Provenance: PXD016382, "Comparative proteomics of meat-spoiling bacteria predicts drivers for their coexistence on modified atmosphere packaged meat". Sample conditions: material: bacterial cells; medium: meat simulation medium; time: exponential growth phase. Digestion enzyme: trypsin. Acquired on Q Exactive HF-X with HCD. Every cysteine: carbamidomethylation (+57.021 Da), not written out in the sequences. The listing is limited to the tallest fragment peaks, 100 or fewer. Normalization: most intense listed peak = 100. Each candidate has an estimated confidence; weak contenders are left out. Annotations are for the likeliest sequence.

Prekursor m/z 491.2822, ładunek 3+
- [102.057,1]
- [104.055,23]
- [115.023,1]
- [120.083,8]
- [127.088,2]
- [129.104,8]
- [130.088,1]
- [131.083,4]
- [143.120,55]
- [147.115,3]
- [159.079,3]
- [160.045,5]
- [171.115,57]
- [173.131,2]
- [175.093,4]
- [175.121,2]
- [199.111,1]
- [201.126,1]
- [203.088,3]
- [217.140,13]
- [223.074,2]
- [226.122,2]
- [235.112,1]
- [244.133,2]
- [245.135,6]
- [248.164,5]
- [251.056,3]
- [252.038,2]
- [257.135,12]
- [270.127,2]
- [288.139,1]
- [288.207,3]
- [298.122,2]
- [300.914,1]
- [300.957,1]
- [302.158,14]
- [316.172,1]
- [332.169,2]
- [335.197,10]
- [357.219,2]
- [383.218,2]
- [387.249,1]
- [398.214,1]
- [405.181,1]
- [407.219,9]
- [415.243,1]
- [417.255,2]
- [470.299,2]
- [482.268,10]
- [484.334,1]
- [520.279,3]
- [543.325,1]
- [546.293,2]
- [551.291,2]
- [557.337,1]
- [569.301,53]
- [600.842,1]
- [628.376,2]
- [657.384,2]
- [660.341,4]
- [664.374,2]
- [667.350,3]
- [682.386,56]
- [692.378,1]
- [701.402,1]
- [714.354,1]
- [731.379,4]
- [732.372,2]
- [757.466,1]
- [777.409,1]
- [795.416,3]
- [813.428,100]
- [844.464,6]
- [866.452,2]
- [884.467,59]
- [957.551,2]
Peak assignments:
- 175.121: y1
- 288.207: y2
- 417.255: y3
- 546.293: y4
- 660.341: y5
- 731.379: y6
- 844.464: y7
- 957.551: y8
- 543.325: y9^2+
- 600.842: y10^2+
- 657.384: y11^2+
- 159.079: b2
- 628.376: b6
- 714.354: y6-17
- 131.083: a2
- 102.057: E immonium
Leading candidate: ASLDKILANEEIR (confidence 0.90)
Mods: none
Bond coverage: 11 of 12
Protein match: DNA gyrase subunit B (gyrB, A0AAW8RA03)
Organism: Carnobacterium divergens
Observed mass: 1470.825 Da
Apparently also in the isolation window: VAMLSFSTK (2+, m/z 492.27): y1 147.115, b2 171.115, y2 248.164, b3 302.158, y3 335.197, b4 415.243, y4 482.268, y5 569.301, y6 682.386, y7 813.428, y8 884.467